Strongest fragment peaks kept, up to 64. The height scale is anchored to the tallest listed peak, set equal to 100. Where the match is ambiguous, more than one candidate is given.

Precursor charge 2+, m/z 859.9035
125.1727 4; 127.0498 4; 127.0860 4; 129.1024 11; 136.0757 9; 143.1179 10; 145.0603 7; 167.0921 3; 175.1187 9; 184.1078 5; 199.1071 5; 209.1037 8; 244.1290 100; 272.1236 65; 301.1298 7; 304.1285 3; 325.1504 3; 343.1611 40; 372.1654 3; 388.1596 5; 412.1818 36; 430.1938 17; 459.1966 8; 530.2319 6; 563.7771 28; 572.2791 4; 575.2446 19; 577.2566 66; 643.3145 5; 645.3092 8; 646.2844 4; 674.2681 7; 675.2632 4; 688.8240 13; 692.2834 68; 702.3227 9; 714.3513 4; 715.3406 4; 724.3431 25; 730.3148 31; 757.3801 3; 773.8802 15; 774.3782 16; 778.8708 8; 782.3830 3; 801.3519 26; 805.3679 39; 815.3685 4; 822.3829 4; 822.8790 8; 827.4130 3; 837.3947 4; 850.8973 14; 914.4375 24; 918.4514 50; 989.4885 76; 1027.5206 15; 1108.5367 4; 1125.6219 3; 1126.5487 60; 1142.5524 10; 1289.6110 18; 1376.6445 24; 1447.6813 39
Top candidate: [Carbamidomethyl]-DVASYHALLDREESG [80%]; else D[Carbamidomethyl]VASYHALLDREESG [10%]
Protein: Phakinin (BFSP2, Q13515)
Residues: 401-415
Ions assigned, assuming the first: 577.2566 -> y5 | 692.2834 -> y6 | 805.3679 -> y7 | 918.4514 -> y8 | 989.4885 -> y9 | 1126.5487 -> y10 | 563.7771 -> y10^2 | 1289.6110 -> y11 | 645.3092 -> y11^2 | 1376.6445 -> y12 | 688.8240 -> y12^2 | 1447.6813 -> y13 | 724.3431 -> y13^2 | 773.8802 -> y14^2 | 272.1236 -> b2 | 343.1611 -> b3 | 430.1938 -> b4 | 730.3148 -> b6 | 801.3519 -> b7 | 914.4375 -> b8 | 1027.5206 -> b9 | 1142.5524 -> b10 | 714.3513 -> b12^2 | 778.8708 -> b13^2 | 822.3829 -> b14^2 | 674.2681 -> y6-18 | 675.2632 -> y6-17 | 1108.5367 -> y10-18 | 715.3406 -> y13-18^2 | 325.1504 -> b3-18 | 412.1818 -> b4-18 | 575.2446 -> b5-18 | 145.0603 -> a1 | 244.1290 -> a2 | 702.3227 -> a6 | 850.8973 -> p-18^2 | 209.1037 -> int. HA | 301.1298 -> int. YH | 372.1654 -> int. YHA | 388.1596 -> int. SYH | 459.1966 -> int. ASYH | 136.0757 -> immonium Y | 774.3782 -> y14^2 iso1 | 822.8790 -> b14^2 iso1

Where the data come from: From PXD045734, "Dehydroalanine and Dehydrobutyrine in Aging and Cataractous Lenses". The sample derives from Homo sapiens. Digestion enzyme: trypsin. Fragmentation was carried out by HCD, with Q Exactive as the instrument.